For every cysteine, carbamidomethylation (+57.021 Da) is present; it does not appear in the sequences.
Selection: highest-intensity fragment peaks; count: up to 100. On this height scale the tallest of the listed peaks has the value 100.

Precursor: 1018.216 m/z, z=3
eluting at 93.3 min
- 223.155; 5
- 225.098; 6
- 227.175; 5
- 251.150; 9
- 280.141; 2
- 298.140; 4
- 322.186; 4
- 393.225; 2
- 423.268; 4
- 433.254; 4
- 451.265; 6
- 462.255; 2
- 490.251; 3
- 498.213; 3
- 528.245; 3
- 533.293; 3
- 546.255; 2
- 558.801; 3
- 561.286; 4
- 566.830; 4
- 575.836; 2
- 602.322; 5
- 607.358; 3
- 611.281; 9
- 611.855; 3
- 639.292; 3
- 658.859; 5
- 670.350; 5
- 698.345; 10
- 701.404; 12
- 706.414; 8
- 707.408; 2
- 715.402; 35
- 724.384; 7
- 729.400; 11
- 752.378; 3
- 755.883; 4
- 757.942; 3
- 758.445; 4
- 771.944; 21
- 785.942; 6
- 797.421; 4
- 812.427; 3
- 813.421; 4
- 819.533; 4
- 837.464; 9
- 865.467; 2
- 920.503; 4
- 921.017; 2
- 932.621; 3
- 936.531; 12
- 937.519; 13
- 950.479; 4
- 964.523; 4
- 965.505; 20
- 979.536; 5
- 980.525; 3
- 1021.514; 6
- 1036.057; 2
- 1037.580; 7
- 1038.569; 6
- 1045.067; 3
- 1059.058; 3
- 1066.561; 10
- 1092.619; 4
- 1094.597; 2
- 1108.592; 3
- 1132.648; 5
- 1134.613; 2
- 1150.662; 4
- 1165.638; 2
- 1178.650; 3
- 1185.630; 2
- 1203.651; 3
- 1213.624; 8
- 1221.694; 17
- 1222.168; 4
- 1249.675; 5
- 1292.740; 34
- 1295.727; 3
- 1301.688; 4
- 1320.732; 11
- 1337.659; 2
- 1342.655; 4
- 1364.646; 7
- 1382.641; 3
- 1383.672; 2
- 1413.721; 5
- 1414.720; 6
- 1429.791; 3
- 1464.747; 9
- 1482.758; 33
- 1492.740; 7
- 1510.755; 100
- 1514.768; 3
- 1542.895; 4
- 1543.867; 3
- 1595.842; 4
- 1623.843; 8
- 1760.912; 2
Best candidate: LLSHCLLVTLAAHLPAEFTPAVHAS[+27.9949]LDK 80%
Peak annotations: internal HL-28 = 223.155, internal SH = 225.098, b2 = 227.175, internal HL = 251.150, internal AAH = 280.141, internal PAE = 298.140, internal AHL = 322.186, internal LAAH = 393.225, a4 = 423.268, b4-18 = 433.254, b4 = 451.265, y4 = 490.251, internal LSHC = 498.213, internal PAEFT = 546.255, y5 = 561.286, b10-18(2+) = 566.830, b10(2+) = 575.836, y6 = 698.345, b13(2+) = 715.402, b6 = 724.384, y14(2+) = 755.883, b14(2+) = 771.944, y7 = 797.421, y15(2+) = 812.427, b7 = 837.464, b17(2+) = 920.503, b8 = 936.531, y9 = 965.505, y27(3+) = 980.525, b9 = 1037.580, y20(2+) = 1059.058, y10 = 1066.561, y21(2+) = 1108.592, b10-18 = 1132.648, b10 = 1150.662, y11 = 1213.624, b11 = 1221.694, b12 = 1292.740, y24(2+) = 1301.688, y12 = 1342.655, y13 = 1413.721, y13 13C = 1414.720, b13 = 1429.791, y14-18 = 1492.740, y14 = 1510.755, b14 = 1542.895, y15 = 1623.843, y16 = 1760.912

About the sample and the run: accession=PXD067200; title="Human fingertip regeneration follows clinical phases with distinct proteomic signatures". The sample was sourced from Homo sapiens. Conditions of this sample: material: wound fluid; clinical group: fingertip amputation wound; treatment: silicone finger cap. The proteins were cleaved with trypsin. Spectra from Q Exactive HF.